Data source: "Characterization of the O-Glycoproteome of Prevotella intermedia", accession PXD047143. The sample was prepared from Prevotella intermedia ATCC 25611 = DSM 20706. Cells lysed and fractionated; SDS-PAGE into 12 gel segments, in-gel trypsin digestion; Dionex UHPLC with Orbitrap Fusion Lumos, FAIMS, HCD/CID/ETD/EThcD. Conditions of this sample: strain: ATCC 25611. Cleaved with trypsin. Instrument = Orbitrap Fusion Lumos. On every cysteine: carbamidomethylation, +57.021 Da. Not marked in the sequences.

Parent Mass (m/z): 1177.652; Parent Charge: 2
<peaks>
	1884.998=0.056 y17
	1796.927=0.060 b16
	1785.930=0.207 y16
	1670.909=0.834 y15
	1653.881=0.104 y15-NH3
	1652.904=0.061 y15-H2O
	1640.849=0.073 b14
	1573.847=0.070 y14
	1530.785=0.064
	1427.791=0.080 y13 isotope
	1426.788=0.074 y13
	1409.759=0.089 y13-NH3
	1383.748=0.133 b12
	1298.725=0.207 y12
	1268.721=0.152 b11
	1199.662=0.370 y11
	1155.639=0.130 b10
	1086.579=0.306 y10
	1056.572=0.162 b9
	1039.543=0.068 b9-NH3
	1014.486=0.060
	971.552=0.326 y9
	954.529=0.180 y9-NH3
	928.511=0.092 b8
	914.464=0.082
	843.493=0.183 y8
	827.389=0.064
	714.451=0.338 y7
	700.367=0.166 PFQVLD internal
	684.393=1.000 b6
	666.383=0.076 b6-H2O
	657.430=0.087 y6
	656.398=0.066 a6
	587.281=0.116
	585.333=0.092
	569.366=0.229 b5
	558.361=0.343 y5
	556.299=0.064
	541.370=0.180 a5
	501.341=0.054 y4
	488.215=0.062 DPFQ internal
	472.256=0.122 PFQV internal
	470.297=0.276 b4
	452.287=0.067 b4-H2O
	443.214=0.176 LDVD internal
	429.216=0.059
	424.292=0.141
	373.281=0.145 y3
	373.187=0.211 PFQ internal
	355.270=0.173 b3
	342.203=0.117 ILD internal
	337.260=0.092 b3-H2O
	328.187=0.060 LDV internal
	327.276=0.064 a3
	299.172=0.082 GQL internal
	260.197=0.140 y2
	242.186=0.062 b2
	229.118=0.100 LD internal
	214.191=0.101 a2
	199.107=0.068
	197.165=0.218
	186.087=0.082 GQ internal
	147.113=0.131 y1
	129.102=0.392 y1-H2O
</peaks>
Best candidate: KILDVDPFQVLDQEGVGQLIK
P(correct): 0.99
Elemental formula: C107H176N26O33; Theoretical neutral mass: 2353.2893 Da; Share of listed intensity explained: 90%; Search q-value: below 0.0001; Measured neutral mass: 2353.289 Da